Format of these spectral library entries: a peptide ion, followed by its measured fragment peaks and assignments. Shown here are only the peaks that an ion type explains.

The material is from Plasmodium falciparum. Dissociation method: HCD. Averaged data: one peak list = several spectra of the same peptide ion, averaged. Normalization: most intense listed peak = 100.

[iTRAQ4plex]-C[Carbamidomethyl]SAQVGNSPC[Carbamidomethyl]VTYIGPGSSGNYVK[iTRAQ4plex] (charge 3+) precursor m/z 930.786
127.087 11 internal GP-CO
133.043 6 immonium C(cam)
136.076 46 immonium Y
145.108 12 cleaved tag
155.081 15 internal GP
212.103 6 internal GPG
230.096 16 internal PC[Carbamidomethyl]-CO
237.124 13 internal TY-CO
258.091 39 internal PC[Carbamidomethyl]
265.118 8 internal TY
281.125 6 internal NSP-H2O
291.215 71 y1
299.135 6 internal NSP
305.140 12 b1
357.159 17 internal PC[Carbamidomethyl]V
390.284 39 y2
392.172 7 b2
435.215 6 a3
458.207 12 internal PC[Carbamidomethyl]VT
463.209 27 b3
526.779 34 y9++
546.284 39 y10-H2O++
553.348 25 y3
555.290 16 y10++
563.275 13 a4
591.269 100 b4
662.343 9 a5
667.390 10 y4
690.337 81 b5
724.413 25 y5
747.358 24 b6
811.445 24 y6
861.402 45 b7
898.477 14 y7
920.439 8 a8
948.434 72 b8
955.497 17 y8
1052.551 51 y9
1091.560 6 y10-H2O
1092.553 8 y10-NH3
1109.572 70 y10
1205.510 8 b10
1222.657 16 y11
1387.615 6 b12-H2O
Estimated probability: 99%

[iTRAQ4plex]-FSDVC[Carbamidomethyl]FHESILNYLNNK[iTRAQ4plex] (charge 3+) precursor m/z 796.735
110.071 100 immonium H
133.043 10 immonium C(cam)
136.076 33 immonium Y
145.108 51 cleaved tag
201.123 8 internal SI
228.134 11 internal LN
267.108 8 internal HE
291.215 92 y1
388.232 7 y2-NH3
405.257 26 y2
494.237 49 b3
502.273 11 y3-NH3
505.237 22 internal NYLN
519.235 32 b7++
519.300 35 y3
583.756 37 b8++
593.305 25 b4
618.266 27 b9-H2O++
627.272 26 b9++
632.385 19 y4
683.813 7 b10++
725.342 7 a5
753.335 28 b5
872.408 9 a6
892.467 8 y6-NH3
900.404 26 b6
909.490 12 y6
1022.575 9 y7
Estimated probability: 99%

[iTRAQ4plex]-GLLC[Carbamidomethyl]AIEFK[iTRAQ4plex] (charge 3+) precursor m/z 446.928
102.055 9 immonium E
133.044 23 immonium C(cam)
145.109 15 cleaved tag
174.135 3 a1
202.131 16 b1
215.140 5 internal IE-CO
219.646 3 y2++
243.135 3 internal IE
287.222 18 a2
291.216 100 y1
315.217 56 b2
400.307 21 a3
428.302 66 b3
438.286 73 y2
549.319 37 y3-H2O
560.339 13 a4
567.329 34 y3
588.333 35 b4
631.376 5 a5
659.371 22 b5
680.415 5 y4
Estimated probability: 99%

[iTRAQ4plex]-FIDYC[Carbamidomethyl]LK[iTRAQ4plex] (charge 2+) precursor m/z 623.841
136.076 16 immonium Y
145.109 37 cleaved tag
264.183 4 a1
274.188 5 y1-NH3
291.215 100 y1
292.178 8 b1
404.299 43 y2
405.265 4 b2
520.288 99 b3
547.302 6 y3-NH3
564.330 49 y3
614.837 8 p-H2O++
655.356 6 a4
683.353 10 b4
727.393 89 y4
842.419 43 y5
955.503 34 y6
Estimated probability: 99%

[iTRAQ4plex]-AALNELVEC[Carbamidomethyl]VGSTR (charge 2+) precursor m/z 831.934
145.109 30 cleaved tag
175.118 9 y1
188.148 13 a1
216.145 30 b1
287.184 41 b2
372.273 38 a3
400.268 29 b3
420.220 26 y4
514.311 57 b4
519.289 17 y5
615.360 19 a5
643.354 100 b5
679.319 38 y6
756.436 37 b6
808.362 42 y7
822.932 16 p-H2O++
823.421 34 p-NH3++
855.506 19 b7
907.432 41 y8
984.548 7 b8
1020.513 26 y9
Estimated probability: 99%